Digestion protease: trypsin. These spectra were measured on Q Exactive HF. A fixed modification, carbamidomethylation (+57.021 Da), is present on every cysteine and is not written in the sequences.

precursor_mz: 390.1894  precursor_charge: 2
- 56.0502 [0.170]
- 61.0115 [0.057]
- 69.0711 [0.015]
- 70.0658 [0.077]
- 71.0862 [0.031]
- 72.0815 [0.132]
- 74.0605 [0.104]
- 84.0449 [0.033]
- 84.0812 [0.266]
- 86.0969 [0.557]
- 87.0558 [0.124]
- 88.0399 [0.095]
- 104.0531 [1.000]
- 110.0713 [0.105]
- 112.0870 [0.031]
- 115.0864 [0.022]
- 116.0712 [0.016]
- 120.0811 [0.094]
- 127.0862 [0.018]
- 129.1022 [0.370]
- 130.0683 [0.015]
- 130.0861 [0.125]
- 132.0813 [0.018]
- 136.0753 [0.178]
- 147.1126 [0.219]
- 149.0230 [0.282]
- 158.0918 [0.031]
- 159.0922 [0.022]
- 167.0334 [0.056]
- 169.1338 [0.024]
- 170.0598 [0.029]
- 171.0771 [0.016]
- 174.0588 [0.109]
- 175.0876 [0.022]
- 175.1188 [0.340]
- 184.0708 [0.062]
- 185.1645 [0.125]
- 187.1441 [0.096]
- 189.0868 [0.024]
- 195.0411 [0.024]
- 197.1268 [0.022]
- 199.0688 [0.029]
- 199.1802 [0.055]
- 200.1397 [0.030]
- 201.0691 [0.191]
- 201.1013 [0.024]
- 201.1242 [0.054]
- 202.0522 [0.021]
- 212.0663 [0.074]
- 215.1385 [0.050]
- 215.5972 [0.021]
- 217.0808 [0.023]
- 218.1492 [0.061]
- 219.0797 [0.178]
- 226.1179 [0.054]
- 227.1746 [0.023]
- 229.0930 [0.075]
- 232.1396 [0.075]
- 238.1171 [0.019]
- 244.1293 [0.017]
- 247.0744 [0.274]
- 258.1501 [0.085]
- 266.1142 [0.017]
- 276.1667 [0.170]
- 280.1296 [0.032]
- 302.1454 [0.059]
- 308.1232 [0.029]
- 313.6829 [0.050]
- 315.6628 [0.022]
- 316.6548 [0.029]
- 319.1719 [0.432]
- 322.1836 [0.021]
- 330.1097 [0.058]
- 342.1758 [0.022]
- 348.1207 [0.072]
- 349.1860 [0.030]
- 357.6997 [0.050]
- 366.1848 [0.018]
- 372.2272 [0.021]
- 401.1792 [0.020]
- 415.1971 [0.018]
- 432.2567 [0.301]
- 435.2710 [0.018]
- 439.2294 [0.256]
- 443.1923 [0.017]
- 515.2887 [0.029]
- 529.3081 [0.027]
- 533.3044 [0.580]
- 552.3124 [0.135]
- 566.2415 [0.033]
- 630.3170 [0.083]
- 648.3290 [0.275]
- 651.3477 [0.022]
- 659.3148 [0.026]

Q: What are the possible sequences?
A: MDTISGR, 99%

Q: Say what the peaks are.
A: 104.0531 -> immonium M; 533.3044 -> y(5); 86.0969 -> immonium L/I; 319.1719 -> y(3); 175.1188 -> y(1); 432.2567 -> y(4); 648.3290 -> y(6); 247.0744 -> b(2); 219.0797 -> a(2); 74.0605 -> immonium T; 187.1441 -> int(TI-CO); 88.0399 -> immonium D; 258.1501 -> y(5)-H2O 2+; 630.3170 -> y(6)-H2O; 232.1396 -> y(2); 348.1207 -> b(3); 302.1454 -> y(3)-NH3; 330.1097 -> b(3)-H2O; 201.1242 -> int(IS); 215.1385 -> int(TI); 112.0870 -> immonium R-NH3; 158.0918 -> y(1)-NH3; 515.2887 -> y(5)-H2O; 189.0868 -> int(DT-CO); 217.0808 -> int(DT); 315.6628 -> y(6)-H2O 2+; 197.1268 -> int(TI-H2O); 443.1923 -> b(4)-H2O